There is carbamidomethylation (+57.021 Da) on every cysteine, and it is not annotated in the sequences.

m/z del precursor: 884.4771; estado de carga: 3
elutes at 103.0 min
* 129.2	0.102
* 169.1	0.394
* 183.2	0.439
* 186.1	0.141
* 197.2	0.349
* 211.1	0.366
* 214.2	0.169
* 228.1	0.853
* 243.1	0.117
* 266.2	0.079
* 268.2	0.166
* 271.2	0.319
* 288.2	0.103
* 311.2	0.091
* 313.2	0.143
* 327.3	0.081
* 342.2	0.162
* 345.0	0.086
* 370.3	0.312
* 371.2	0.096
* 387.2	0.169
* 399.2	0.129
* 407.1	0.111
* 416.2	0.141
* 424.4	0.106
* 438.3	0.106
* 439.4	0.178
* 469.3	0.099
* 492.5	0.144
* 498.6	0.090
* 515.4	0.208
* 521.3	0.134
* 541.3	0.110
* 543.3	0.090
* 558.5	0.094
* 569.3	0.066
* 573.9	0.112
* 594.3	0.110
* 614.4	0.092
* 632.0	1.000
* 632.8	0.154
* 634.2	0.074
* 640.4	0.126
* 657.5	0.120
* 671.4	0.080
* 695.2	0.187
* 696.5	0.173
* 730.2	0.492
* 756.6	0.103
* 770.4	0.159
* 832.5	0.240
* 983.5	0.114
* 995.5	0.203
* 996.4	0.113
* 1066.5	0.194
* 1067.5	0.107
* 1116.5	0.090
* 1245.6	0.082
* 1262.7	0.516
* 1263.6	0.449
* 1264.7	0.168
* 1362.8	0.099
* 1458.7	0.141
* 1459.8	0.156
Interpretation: VQVGMVGVNVPIPVPVAYHTFGGWK
Assignment confidence: almost certain
Elemental formula: C126H191N31O30S
Mass error: +0.0 ppm
Intensity explained: 47%
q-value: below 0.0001
Source protein: methylmalonate-semialdehyde dehydrogenase (CoA acylating) (mmsA, I7F8Q0)
Neutral mass: 2650.409 Da
Ion assignments: 594.3 -> y5, 832.5 -> y7, 995.5 -> y8, 1066.5 -> y9, 1262.7 -> y11, 632.0 -> y11++, 1458.7 -> y13, 730.2 -> y13++, 228.1 -> b2, 515.4 -> b5, 614.4 -> b6, 671.4 -> b7, 770.4 -> b8, 983.5 -> b10, 1245.6 -> y11-NH3, 211.1 -> b2-NH3, 996.4 -> y8 13C, 1067.5 -> y9 13C, 1263.6 -> y11 13C, 1459.8 -> y13 13C

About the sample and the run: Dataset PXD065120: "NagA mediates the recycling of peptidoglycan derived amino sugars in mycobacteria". Derived from Mycolicibacterium smegmatis. Cells grown in 7H9 to OD600 0.8, lysed by lysozyme, bead-beating and sonication; proteins run briefly on SDS-PAGE, in-gel trypsin digestion; nanoLC on Orbitrap Fusion, HCD, label-free. Digested with trypsin. What were the spectra measured on? Orbitrap Fusion. MS2 resolution: low (0.5 m/z tolerance).